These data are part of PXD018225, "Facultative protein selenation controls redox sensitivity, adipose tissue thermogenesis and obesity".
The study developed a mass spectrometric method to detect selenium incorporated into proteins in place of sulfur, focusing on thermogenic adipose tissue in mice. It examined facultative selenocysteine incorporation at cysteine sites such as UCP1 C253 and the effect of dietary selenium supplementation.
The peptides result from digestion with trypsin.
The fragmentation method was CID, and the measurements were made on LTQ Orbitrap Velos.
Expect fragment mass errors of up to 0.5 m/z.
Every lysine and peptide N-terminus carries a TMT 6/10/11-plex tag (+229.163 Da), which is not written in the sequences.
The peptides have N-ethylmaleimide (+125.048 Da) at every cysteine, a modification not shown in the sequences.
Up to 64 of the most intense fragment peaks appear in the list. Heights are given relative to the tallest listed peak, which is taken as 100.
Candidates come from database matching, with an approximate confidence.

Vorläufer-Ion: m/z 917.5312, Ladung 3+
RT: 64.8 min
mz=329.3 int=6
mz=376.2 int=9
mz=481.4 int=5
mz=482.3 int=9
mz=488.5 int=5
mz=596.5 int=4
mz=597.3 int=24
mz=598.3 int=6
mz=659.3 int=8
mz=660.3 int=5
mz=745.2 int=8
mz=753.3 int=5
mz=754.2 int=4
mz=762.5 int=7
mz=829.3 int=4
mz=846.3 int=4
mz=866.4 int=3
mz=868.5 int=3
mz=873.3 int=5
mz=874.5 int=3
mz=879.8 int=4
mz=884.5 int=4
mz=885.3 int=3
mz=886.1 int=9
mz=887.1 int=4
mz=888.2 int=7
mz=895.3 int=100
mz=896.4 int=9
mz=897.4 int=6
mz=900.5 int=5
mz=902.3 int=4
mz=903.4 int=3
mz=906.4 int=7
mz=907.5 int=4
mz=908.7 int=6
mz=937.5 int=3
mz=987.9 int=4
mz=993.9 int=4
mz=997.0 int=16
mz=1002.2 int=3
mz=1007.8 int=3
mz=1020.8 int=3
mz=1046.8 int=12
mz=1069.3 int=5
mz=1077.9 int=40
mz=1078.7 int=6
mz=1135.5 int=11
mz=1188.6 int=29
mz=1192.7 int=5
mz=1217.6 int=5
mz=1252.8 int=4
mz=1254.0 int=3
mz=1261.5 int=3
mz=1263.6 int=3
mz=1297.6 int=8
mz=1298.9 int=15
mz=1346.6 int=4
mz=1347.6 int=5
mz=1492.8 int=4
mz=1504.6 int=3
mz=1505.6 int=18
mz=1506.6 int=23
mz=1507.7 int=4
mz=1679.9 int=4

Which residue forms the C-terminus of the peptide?
Lysine [K].

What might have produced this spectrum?
HDDPALTLVAGLTSNKPADK, confident, 99%

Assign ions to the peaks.
1077.9: y17++, 1188.6: b19++, 597.3: b3+, 1046.8: b16++, 1135.5: y18++, 376.2: y1+, 482.3: b2+, 659.3: y4+, 745.2: y10++, 598.3: b3+ M+1, 1192.7: y19++, 1217.6: y7+, 596.5: b9++, 993.9: y15++

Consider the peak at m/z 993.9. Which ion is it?
m/z 993.9: y15++, the last 15 residues (LTLVAGLTSNKPADK), charge 2+.

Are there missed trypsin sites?
Missed sites: 0.

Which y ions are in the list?
y1, y4, y7, y10, y15, y17, y18 and y19.